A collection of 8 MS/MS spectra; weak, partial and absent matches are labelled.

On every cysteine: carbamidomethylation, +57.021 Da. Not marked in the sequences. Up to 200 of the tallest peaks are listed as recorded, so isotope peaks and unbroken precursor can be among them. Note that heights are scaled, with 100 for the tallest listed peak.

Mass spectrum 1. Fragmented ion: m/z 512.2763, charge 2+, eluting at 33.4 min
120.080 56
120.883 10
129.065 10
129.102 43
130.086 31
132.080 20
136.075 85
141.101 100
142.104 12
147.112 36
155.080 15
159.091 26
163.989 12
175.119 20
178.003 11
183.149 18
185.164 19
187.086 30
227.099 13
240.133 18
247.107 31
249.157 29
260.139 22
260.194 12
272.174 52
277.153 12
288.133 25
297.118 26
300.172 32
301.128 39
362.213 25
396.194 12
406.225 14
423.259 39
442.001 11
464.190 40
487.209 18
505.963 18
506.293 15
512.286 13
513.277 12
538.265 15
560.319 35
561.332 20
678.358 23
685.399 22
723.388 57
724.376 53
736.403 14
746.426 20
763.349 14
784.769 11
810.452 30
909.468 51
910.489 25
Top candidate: LWYHYLK isolated at M+1, 99%
Monoisotopic mass: 1021.5385 Da
Explained intensity: 39%
Assignments: y1 = 147.112, y2 = 260.194, y3 = 423.259, y4 = 560.319, y5 = 723.388, y6 = 909.468, b2 = 300.172, b5 = 763.349, y1-H2O = 129.102, y1-NH3 = 130.086, a2 = 272.174, internal YHY = 464.190, internal WYH = 487.209, imm(Y) = 136.075, imm(W) = 159.091

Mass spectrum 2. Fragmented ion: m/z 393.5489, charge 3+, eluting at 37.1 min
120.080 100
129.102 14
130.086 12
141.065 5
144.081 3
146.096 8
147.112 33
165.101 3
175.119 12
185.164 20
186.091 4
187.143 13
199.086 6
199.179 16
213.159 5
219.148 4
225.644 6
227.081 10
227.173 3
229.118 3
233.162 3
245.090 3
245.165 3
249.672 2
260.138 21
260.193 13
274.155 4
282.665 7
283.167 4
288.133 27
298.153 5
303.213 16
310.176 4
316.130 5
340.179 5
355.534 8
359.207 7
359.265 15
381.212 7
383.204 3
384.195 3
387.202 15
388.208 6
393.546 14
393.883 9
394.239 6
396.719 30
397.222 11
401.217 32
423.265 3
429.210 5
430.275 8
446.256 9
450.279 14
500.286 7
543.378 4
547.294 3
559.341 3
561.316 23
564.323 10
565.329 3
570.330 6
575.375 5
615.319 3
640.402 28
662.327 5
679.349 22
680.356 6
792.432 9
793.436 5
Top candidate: GT(-18.01)FVLDNFKR, 85%
Monoisotopic mass: 1177.6244 Da
Explained intensity: 56%
Assignments: y1 = 175.119, y2 = 303.213, y3 = 450.279, y3^2+ = 225.644, y4 = 564.323, y4^2+ = 282.665, y5 = 679.349, y5^2+ = 340.179, y6 = 792.432, y6^2+ = 396.719, y7^2+ = 446.256, b2 = 141.065, b3 = 288.133, b4 = 387.202, b5 = 500.286, y4-NH3 = 547.294, y4-NH3^2+ = 274.155, y5-NH3 = 662.327, a3 = 260.138, a4 = 359.207, prec^3+ = 393.546, internal VL-CO = 185.164, internal VL = 213.159, internal LD = 229.118, imm(F) = 120.080, y4^2+ isotope = 283.167, b4 isotope = 388.208, prec^3+ isotope = 393.883, y6^2+ isotope = 397.222, y4 isotope = 565.329, y5 isotope = 680.356, y6 isotope = 793.436

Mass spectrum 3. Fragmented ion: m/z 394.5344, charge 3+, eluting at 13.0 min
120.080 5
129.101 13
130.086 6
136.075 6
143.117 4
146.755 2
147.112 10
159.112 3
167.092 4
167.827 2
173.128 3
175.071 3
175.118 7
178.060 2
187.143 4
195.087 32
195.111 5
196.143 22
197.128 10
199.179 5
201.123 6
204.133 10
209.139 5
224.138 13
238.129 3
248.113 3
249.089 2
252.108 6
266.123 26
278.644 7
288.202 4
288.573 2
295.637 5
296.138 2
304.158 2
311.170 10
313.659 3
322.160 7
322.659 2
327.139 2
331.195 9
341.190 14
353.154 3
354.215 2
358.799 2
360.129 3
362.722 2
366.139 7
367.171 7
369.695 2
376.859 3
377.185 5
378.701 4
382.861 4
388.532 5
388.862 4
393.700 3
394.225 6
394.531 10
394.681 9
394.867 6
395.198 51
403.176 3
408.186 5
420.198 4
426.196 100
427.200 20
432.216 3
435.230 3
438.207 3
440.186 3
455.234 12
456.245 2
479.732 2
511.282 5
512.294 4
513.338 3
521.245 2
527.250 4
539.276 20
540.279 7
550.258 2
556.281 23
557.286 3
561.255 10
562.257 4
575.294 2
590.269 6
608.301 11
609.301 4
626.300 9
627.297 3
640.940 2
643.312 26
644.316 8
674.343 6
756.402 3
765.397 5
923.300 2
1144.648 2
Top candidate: QLSD(-18.01)LSTNHGK, 35% / QLS(-18.01)DLSTNHGK, 35%
Assignments, taking the likeliest candidate: y1 = 147.112, y2 = 204.133, y3 = 341.190, y4 = 455.234, y5 = 556.281, y5^2+ = 278.644, y6 = 643.312, y6^2+ = 322.160, y7 = 756.402, y7^2+ = 378.701, b4 = 426.196, b5 = 539.276, y1-H2O = 129.101, y1-NH3 = 130.086, y4-NH3 = 438.207, y7-H2O^2+ = 369.695, b2-H2O = 224.138, b3-H2O = 311.170, b4-H2O = 408.186, b6-H2O = 608.301, a5 = 511.282, prec-H2O^3+ = 388.532, prec^3+ = 394.531, internal HG-CO = 167.092, internal LS-CO = 173.128, internal HG = 195.087, internal LS = 201.123, internal NH = 252.108, internal TNH = 353.154, internal STNH = 440.186, y6^2+ isotope = 322.659, prec^3+ isotope = 394.867, b4 isotope = 427.200, b5 isotope = 540.279, y5 isotope = 557.286, b6-H2O isotope = 609.301, y6 isotope = 644.316

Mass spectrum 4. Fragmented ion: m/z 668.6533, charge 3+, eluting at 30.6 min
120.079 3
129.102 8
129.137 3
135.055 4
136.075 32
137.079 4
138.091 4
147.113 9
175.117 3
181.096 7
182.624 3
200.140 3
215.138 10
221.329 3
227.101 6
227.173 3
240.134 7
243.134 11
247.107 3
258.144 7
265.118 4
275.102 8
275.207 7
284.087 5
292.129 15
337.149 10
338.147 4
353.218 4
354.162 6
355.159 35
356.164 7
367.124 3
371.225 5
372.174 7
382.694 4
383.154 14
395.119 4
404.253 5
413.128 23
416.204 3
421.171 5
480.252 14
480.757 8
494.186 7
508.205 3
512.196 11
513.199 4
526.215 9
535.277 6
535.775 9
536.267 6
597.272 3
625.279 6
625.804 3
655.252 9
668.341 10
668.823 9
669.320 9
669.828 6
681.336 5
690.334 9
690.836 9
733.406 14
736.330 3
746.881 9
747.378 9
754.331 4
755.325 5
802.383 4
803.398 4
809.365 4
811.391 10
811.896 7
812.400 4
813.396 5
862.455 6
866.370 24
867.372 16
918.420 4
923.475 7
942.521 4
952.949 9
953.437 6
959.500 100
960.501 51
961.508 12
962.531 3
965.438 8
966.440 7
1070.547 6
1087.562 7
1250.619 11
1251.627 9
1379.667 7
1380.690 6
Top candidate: VN(-17.03)GEEIEYQPESEIEKK, 70%
Assignments: y1 = 147.113, y2 = 275.207, y3 = 404.253, y6 = 733.406, y7 = 862.455, y8 = 959.500, y8^2+ = 480.252, y9 = 1087.562, y10 = 1250.619, y10^2+ = 625.804, y11 = 1379.667, y11^2+ = 690.334, y12^2+ = 746.881, y13^2+ = 811.391, y16^2+ = 952.949, b4 = 383.154, b5 = 512.196, b6 = 625.279, b7 = 754.331, y1-H2O = 129.102, y9-NH3 = 1070.547, y9-H2O^2+ = 535.277, y9-NH3^2+ = 535.775, y11-H2O^2+ = 681.336, y13-H2O^2+ = 802.383, b5-H2O = 494.186, a4 = 355.159, internal EI-CO = 215.138, internal PE = 227.101, internal EK-H2O = 240.134, internal EI = 243.134, internal EK = 258.144, internal N(-17.03)GE = 284.087, internal YQ = 292.129, internal IEK-H2O = 353.218, internal EEI-H2O = 354.162, internal IEK = 371.225, internal EEI = 372.174, internal N(-17.03)GEE = 413.128, internal EYQ = 421.171, imm(Y) = 136.075, imm(Y) isotope = 137.079, a4 isotope = 356.164, y8^2+ isotope = 480.757, b5 isotope = 513.199, y11^2+ isotope = 690.836, y12^2+ isotope = 747.378, y13^2+ isotope = 811.896, y13^2+ 2nd isotope = 812.400, y8 isotope = 960.501, y8 2nd isotope = 961.508, y10 isotope = 1251.627

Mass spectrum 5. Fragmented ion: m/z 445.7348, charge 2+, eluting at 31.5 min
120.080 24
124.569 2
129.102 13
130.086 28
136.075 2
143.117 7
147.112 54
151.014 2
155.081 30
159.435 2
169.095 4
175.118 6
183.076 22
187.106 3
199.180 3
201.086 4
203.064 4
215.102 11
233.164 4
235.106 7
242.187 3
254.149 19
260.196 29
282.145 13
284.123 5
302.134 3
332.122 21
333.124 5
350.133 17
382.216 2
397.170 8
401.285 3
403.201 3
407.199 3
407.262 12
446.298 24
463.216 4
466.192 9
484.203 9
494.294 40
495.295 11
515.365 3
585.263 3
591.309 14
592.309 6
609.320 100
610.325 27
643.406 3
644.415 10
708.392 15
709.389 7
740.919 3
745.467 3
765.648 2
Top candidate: (-18.01)-EAVDSFIK, 75%
Assignments: y1 = 147.112, y2 = 260.196, y3 = 407.262, y4 = 494.294, y5 = 609.320, y6 = 708.392, b2 = 183.076, b3 = 282.145, b4 = 397.170, b5 = 484.203, y1-H2O = 129.102, y1-NH3 = 130.086, y2-H2O = 242.187, y5-H2O = 591.309, b5-H2O = 466.192, a2 = 155.081, a3 = 254.149, internal VD-CO = 187.106, internal DS = 203.064, internal VD = 215.102, internal SF = 235.106, internal VDS-H2O = 284.123, internal VDS = 302.134, internal DSF-H2O = 332.122, internal DSF = 350.133, internal DSFI = 463.216, imm(F) = 120.080, internal DSF-H2O isotope = 333.124, y4 isotope = 495.295, y5-H2O isotope = 592.309, y5 isotope = 610.325, y6 isotope = 709.389

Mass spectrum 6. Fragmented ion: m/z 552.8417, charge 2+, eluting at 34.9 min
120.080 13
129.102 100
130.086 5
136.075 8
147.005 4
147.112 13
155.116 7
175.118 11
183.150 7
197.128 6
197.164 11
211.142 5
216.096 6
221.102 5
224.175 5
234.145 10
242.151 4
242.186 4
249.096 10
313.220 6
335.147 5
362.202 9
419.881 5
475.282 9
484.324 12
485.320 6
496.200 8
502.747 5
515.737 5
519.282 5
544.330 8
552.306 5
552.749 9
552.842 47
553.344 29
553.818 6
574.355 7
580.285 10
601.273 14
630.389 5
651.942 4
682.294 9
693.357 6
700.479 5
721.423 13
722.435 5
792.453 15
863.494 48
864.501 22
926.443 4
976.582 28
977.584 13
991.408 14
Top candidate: KLAAFVLGASK, 99%
Monoisotopic mass: 1103.6703 Da
Explained intensity: 66%
Assignments: y1 = 147.112, y2 = 234.145, y4 = 362.202, y5 = 475.282, y6 = 574.355, y7 = 721.423, y8 = 792.453, y9 = 863.494, y10 = 976.582, b2 = 242.186, b3 = 313.220, b6 = 630.389, y1-H2O = 129.102, y1-NH3 = 130.086, b2-H2O = 224.175, prec-NH3^2+ = 544.330, prec^2+ = 552.842, internal GAS = 216.096, internal LGA = 242.151, imm(F) = 120.080, prec^2+ isotope = 553.344, y9 isotope = 864.501, y10 isotope = 977.584

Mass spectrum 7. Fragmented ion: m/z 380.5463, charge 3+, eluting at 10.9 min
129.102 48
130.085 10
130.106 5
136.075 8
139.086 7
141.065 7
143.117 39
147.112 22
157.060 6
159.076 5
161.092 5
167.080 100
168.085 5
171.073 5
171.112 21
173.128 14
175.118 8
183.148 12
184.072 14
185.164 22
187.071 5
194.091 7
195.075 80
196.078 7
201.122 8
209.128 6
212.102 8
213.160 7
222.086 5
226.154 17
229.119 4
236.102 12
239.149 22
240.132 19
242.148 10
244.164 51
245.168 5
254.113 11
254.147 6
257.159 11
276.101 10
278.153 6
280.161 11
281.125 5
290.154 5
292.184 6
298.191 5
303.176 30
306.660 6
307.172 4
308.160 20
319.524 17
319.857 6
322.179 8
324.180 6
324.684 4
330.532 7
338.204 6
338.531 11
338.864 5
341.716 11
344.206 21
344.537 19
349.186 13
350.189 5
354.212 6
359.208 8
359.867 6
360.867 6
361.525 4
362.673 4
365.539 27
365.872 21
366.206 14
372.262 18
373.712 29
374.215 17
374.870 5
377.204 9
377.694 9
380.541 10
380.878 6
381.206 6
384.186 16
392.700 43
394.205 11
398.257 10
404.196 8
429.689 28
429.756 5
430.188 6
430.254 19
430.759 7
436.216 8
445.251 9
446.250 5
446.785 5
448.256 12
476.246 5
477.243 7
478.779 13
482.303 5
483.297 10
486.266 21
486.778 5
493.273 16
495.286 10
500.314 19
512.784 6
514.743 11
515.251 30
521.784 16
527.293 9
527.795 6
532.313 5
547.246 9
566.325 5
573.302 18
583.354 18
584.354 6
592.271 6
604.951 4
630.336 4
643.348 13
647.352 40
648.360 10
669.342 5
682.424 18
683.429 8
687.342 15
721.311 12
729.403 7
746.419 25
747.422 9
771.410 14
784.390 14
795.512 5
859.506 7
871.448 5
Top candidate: NS(-18.01)PIVM(+15.99)QKPK, 90%
Monoisotopic mass: 1138.6169 Da
Explained intensity: 35%
Assignments: y1 = 147.112, y2 = 244.164, y3 = 372.262, y4 = 500.314, y5 = 647.352, y5^2+ = 324.180, y6 = 746.419, y6^2+ = 373.712, y7 = 859.506, y7^2+ = 430.254, y8^2+ = 478.779, y8^3+ = 319.524, b2 = 184.072, b3 = 281.125, b4 = 394.205, b5 = 493.273, y1-H2O = 129.102, y1-NH3 = 130.085, y2-H2O = 226.154, y4-H2O = 482.303, y4-NH3 = 483.297, y4-NH3^2+ = 242.148, y5-CH4SO = 583.354, y6-CH4SO = 682.424, y6-NH3 = 729.403, y6-CH4SO^2+ = 341.716, y7-CH4SO^2+ = 398.257, y8-CH4SO^2+ = 446.785, b5-NH3 = 476.246, prec-CH4SO^3+ = 359.208, prec-NH3^3+ = 374.870, prec^3+ = 380.541, internal S(-18.01)PI = 280.161, internal QKP = 354.212, internal M(+15.99)QK = 404.196, y1-H2O isotope = 130.106, y2 isotope = 245.168, y8^3+ isotope = 319.857, y5^2+ isotope = 324.684, y6^2+ isotope = 374.215, prec^3+ isotope = 380.878, y7^2+ isotope = 430.759, y5-CH4SO isotope = 584.354, y5 isotope = 648.360, y6-CH4SO isotope = 683.429, y6 isotope = 747.422

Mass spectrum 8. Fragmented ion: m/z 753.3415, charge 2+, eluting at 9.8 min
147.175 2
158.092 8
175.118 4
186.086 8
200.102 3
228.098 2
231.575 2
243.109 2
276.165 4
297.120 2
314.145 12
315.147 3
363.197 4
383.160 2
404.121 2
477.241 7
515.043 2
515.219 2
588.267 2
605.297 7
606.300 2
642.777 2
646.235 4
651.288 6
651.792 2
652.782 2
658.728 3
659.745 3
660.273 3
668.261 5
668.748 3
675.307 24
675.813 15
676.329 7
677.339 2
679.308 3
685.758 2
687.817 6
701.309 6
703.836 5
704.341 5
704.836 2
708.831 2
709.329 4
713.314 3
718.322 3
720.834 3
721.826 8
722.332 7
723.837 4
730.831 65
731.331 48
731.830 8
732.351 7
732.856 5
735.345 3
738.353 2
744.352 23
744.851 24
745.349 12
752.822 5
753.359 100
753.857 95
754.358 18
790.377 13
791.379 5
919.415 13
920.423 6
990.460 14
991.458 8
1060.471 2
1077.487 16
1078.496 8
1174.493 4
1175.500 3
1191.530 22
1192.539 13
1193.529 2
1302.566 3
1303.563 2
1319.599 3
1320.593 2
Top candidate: NAQNSAENAQNSTR isolated at M+1, 99%
Monoisotopic mass: 1503.6662 Da
Explained intensity: 29%
Assignments: y1 = 175.118, y2 = 276.165, y3 = 363.197, y4 = 477.241, y5 = 605.297, y6 = 676.329, y7 = 790.377, y8 = 919.415, y9 = 990.460, y10 = 1077.487, y11 = 1191.530, y12 = 1319.599, b2 = 186.086, b3 = 314.145, b5 = 515.219, y5-NH3 = 588.267, y10-NH3 = 1060.471, y11-NH3 = 1174.493, y12-NH3 = 1302.566, y12-H2O^2+ = 651.288, b3-NH3 = 297.120, a2 = 158.092, internal AQ = 200.102, internal QN = 243.109, b3 isotope = 315.147, y5 isotope = 606.300, y12-H2O^2+ isotope = 651.792, y6 isotope = 677.339, y7 isotope = 791.379, y8 isotope = 920.423, y9 isotope = 991.458, y10 isotope = 1078.496, y11-NH3 isotope = 1175.500, y11 isotope = 1192.539, y12-NH3 isotope = 1303.563, y12 isotope = 1320.593

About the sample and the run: The sample originates from Caenorhabditis elegans. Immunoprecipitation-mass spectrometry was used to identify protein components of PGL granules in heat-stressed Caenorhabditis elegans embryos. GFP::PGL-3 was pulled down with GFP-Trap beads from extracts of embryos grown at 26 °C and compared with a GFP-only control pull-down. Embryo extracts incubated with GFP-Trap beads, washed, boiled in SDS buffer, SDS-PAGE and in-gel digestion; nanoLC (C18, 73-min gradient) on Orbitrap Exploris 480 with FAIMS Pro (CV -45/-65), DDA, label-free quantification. Recorded for this sample: material: embryos; treatment: heat stress (26 °C); extract: GFP-Trap immunoprecipitation. The proteins underwent trypsin digestion. Spectra from Orbitrap Exploris 480, fragmentation method HCD.